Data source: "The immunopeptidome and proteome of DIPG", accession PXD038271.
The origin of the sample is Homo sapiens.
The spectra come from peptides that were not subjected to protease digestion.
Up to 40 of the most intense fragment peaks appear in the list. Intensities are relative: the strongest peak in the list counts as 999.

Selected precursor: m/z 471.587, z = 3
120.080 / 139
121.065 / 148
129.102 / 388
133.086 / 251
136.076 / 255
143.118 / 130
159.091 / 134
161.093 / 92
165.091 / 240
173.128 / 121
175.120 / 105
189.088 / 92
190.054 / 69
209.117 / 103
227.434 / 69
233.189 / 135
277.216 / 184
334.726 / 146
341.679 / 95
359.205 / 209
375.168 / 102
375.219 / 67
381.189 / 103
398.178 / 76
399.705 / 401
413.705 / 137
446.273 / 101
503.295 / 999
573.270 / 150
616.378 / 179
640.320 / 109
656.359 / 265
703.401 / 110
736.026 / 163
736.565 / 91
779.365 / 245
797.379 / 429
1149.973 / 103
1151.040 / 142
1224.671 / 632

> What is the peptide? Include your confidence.
#1 TSTRTYSLGSALR (99%)

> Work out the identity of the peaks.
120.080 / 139 unassigned
121.065 / 148 unassigned
129.102 / 388 unassigned
133.086 / 251 unassigned
136.076 / 255 imm Y
143.118 / 130 unassigned
159.091 / 134 unassigned
161.093 / 92 a2
165.091 / 240 unassigned
173.128 / 121 unassigned
175.120 / 105 y1
189.088 / 92 b2
190.054 / 69 unassigned
209.117 / 103 unassigned
227.434 / 69 unassigned
233.189 / 135 unassigned
277.216 / 184 unassigned
334.726 / 146 unassigned
341.679 / 95 unassigned
359.205 / 209 TRT internal
375.168 / 102 unassigned
375.219 / 67 unassigned
381.189 / 103 unassigned
398.178 / 76 unassigned
399.705 / 401 unassigned
413.705 / 137 unassigned
446.273 / 101 y4
503.295 / 999 y5
573.270 / 150 unassigned
616.378 / 179 y6
640.320 / 109 unassigned
656.359 / 265 y12++
703.401 / 110 unassigned
736.026 / 163 unassigned
736.565 / 91 unassigned
779.365 / 245 b7-H2O
797.379 / 429 b7
1149.973 / 103 unassigned
1151.040 / 142 unassigned
1224.671 / 632 y11